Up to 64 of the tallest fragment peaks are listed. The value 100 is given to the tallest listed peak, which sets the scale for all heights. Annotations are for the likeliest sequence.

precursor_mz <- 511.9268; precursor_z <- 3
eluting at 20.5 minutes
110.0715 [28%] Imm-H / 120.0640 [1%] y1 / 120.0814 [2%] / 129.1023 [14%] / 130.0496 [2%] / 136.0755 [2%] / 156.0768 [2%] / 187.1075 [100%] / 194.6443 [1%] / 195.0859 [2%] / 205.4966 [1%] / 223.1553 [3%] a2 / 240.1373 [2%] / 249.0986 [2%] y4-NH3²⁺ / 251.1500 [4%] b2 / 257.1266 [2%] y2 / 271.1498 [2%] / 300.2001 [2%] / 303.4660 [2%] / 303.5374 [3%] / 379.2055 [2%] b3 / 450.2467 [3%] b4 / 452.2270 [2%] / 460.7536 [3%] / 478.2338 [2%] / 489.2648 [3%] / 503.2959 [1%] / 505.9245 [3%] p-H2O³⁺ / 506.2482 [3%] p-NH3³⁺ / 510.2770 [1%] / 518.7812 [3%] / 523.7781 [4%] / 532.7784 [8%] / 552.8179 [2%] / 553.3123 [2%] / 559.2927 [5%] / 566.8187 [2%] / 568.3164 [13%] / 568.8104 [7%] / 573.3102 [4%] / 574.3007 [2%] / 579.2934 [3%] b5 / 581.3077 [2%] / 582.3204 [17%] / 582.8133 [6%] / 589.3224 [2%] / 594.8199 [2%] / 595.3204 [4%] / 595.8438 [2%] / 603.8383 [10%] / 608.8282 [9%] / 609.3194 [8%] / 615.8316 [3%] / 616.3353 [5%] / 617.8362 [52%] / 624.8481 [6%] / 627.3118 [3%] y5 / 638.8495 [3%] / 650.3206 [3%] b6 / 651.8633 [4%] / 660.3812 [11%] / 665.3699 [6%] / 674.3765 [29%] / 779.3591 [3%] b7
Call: HLQAEAEKLEQHT (fairly high)
PTMs: none
Molecular formula: C65H104N20O23
Backbone bonds with an ion: 9 of 12
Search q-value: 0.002
Stretches of unproven order: H1-L2, L9-Q11

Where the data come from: The analysed material came from Homo sapiens. Conditions of this sample: material: blood serum; clinical group: healthy; extract: endogenous peptides (below 10 kDa ultrafiltrate, C18 desalted). Peptides analyzed as is, no protease digest. Instrument used: Q Exactive HF.